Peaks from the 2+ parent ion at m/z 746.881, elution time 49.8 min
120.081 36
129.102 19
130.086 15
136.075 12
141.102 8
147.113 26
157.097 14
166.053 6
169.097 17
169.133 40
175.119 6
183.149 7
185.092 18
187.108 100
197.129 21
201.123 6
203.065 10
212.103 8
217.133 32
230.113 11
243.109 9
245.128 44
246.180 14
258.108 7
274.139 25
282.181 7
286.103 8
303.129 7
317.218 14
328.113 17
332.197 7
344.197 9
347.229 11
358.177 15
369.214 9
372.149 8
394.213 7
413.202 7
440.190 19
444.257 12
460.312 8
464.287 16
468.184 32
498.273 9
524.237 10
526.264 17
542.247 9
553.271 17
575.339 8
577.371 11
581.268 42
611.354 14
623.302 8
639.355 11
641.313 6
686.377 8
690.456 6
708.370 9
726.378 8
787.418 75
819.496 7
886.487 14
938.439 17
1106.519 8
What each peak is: imm. F = 120.081, y1-H2O = 129.102, y1-NH3 = 130.086, y1 = 147.113, b2 = 203.065, y2 = 246.180, b3-H2O = 286.103, y3 = 317.218, y4 = 464.287, y5 = 577.371, y6 = 690.456, y7 = 819.496
Peptide call: SDTQNQEILFAVK
Probability: 0.90
Formula: C65H105N17O23 | Intensity explained: 18% | Protein: Glucooligosaccharide oxidase, putative (AFUA_6G14340, Q4WL94) | Peptide ends: one end was not made by the enzyme

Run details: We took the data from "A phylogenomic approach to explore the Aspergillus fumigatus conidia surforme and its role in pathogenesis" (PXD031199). Sample details: material: conidial surface peptides (trypsin shaving); medium: potato dextrose agar. The peptides result from digestion with trypsin. Measured on Q Exactive HF.